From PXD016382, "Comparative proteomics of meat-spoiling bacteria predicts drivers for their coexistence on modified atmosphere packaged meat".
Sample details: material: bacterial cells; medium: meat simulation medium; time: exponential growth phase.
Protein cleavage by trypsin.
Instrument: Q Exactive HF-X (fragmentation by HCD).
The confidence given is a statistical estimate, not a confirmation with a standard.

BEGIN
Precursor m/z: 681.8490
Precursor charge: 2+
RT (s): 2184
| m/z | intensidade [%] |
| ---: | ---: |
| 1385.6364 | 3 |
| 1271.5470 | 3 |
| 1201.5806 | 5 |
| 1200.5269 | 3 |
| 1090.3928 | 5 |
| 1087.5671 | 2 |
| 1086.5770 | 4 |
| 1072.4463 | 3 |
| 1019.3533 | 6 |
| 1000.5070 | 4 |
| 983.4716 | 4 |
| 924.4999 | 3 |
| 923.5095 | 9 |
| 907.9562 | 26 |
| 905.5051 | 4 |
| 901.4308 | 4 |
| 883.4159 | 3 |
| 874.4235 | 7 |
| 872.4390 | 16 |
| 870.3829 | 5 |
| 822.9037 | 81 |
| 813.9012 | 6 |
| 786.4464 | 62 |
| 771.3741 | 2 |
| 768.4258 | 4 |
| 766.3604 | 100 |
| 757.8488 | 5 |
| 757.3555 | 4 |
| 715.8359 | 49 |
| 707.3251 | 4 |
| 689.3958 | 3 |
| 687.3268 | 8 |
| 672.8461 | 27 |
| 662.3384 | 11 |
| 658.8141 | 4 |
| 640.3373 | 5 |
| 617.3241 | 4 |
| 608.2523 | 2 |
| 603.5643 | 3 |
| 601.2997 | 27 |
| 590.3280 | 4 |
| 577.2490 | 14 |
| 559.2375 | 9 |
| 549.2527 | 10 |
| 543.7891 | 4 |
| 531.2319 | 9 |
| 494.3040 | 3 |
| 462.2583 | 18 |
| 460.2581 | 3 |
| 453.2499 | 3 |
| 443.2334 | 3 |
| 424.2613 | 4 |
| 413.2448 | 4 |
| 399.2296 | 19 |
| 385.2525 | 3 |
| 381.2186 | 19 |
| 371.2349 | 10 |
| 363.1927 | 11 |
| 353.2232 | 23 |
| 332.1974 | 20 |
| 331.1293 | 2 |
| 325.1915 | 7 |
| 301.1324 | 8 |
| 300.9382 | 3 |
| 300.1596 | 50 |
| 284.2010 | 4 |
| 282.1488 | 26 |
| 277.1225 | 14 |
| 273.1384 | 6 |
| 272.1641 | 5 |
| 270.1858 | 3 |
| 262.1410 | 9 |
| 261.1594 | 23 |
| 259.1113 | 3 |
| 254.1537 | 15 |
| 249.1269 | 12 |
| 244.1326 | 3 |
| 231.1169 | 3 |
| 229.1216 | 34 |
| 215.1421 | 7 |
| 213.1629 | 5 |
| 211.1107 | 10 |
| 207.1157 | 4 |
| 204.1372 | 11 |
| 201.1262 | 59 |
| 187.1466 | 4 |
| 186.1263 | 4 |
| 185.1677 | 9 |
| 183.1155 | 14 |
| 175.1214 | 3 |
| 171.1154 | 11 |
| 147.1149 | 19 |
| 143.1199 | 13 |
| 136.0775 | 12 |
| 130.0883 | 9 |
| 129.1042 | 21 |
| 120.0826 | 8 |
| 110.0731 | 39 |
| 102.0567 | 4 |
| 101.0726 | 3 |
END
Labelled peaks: 147.1149 (y1 +K) | 262.1410 (y2 +D) | 363.1927 (y3 +T) | 462.2583 (y4 +V) | 590.3280 (y5 +Q) | 689.3958 (y6 +V) | 786.4464 (y7 +P) | 923.5095 (y8 +H) | 1086.5770 (y9 +Y) | 543.7891 (y9++) | 617.3241 (y10++ +F) | 277.1225 (b2 +EF) | 577.2490 (b4 +YH) | 901.4308 (b7 +PVQ) | 1000.5070 (b8 +V) | 129.1042 (y1-H2O) | 130.0883 (y1-NH3) | 244.1326 (y2-H2O) | 768.4258 (y7-H2O) | 905.5051 (y8-H2O) | 453.2499 (y8-H2O++) | 259.1113 (b2-H2O) | 559.2375 (b4-H2O) | 883.4159 (b7-H2O) | 983.4716 (b8-NH3) | 102.0567 (a1) | 249.1269 (a2) | 549.2527 (a4) | 672.8461 (parent-H2O++) | 325.1915 (int PVQ) | 424.2613 (int PVQV) | 640.3373 (int PVQVTD) | 101.0726 (immonium Q) | 110.0731 (immonium H) | 120.0826 (immonium F) | 136.0775 (immonium Y)
Possible sequences:
1) EFYHPVQVTDK	99%
Formula: C63H91N15O19
Monoisotopic mass: 1361.6616 Da
Mass error: +16.0 ppm
Matched intensity: 31%
Backbone bonds with an ion: 10 of 10
Organism: Brochothrix thermosphacta
Measured neutral mass: 1361.683 Da
Order taken from the database: none